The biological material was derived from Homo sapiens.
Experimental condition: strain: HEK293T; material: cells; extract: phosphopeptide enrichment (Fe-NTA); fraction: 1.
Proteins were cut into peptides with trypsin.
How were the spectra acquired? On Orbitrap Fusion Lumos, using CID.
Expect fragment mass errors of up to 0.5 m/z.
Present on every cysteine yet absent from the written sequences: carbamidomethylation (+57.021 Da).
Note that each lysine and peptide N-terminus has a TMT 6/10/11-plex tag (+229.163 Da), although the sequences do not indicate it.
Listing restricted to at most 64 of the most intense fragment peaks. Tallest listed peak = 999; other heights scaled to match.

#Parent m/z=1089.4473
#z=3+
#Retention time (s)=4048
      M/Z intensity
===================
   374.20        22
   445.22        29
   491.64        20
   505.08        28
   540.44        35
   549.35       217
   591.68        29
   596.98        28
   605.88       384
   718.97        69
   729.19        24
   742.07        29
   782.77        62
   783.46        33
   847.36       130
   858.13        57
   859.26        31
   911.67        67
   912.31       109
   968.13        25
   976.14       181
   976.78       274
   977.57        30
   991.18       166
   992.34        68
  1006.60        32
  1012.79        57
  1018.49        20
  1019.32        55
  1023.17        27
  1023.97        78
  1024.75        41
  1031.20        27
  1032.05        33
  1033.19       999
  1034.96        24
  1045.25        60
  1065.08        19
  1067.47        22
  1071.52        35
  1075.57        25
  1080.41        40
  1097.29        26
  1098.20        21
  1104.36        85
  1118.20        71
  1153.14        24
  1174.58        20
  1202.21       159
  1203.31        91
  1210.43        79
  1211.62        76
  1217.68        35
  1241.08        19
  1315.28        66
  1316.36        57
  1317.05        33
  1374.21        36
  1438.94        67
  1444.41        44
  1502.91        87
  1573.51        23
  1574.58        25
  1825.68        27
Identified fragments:
| m/z | ion |
|---|---|
| 374.20 | b2 |
| 445.22 | b3 |
| 491.64 | b8++ |
| 549.35 | b9++ |
| 605.88 | b10++ |
| 718.97 | b12++ |
| 782.77 | b13++ |
| 847.36 | b14++ |
| 912.31 | b15++ |
| 976.78 | b16++ |
| 991.18 | y9-H3PO4 |
| 992.34 | y9-H3PO4 iso1 |
| 1023.97 | b17-H2O++ |
| 1032.05 | y8 |
| 1033.19 | b17++ |
| 1097.29 | b9 |
| 1098.20 | b9 iso1 |
| 1104.36 | y10-H3PO4 |
| 1118.20 | b19++ |
| 1202.21 | y10 |
| 1203.31 | y10 iso1 |
| 1210.43 | b10 |
| 1315.28 | y11 |
| 1374.21 | b23++ |
| 1444.41 | y12 |
| 1502.91 | b25++ |
| 1573.51 | y13 |
| 1574.58 | y13 iso1 |
Best candidate: GSAPHSESDLPEQEEEILGS[Phospho]DDDEQED, very strong
Chemical formula: C126[13C]4H198N32[15N]O63P; Mass error: +1.7 ppm; Intensity explained: 71%; Source protein: SRSF protein kinase 1 (SRPK1, Q96SB4); Protein positions: 32-58; Species: Homo sapiens; Termini: one end was not made by the enzyme